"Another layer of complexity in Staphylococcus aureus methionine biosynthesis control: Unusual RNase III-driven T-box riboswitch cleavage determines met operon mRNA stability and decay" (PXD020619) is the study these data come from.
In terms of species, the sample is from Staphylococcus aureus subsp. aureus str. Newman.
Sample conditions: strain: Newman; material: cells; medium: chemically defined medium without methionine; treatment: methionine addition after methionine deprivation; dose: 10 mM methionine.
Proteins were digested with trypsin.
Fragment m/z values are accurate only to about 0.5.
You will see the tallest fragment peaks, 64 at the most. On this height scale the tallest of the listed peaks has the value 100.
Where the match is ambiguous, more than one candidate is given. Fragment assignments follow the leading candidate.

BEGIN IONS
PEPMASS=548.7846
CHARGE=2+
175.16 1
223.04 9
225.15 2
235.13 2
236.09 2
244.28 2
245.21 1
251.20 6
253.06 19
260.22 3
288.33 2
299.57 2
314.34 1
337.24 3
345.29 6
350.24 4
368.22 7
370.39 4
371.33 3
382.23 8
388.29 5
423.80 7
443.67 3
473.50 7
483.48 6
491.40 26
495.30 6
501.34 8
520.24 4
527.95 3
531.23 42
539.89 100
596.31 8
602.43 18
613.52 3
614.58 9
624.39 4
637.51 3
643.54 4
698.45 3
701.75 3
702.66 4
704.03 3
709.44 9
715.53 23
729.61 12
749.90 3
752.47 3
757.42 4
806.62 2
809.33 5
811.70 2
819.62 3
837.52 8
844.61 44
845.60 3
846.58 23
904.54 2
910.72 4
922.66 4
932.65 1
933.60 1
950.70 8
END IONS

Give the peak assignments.
225.15 a2, 235.13 b2-H2O, 253.06 b2, 260.22 y2, 350.24 b3-H2O, 368.22 b3, 370.39 y3-H2O, 388.29 y3, 491.40 y8++, 501.34 y4, 539.89 parent-H2O++, 596.31 b5, 614.58 y5, 709.44 b6, 729.61 y6, 837.52 b7, 844.61 y7, 845.60 y7 13C, 932.65 b8-H2O, 933.60 b8-NH3, 950.70 b8

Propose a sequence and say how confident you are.
DHDDLIQLK (confident)

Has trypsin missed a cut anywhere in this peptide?
Zero missed sites.

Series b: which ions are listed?
b2, b3, b5, b6, b7 and b8.

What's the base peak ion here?
Assignment for m/z 539.89: parent-H2O++, i.e. the whole peptide after loss of water.

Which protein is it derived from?
L-threonine dehydratase biosynthetic IlvA (ilvA, Q99SJ1), residues 390 to 398.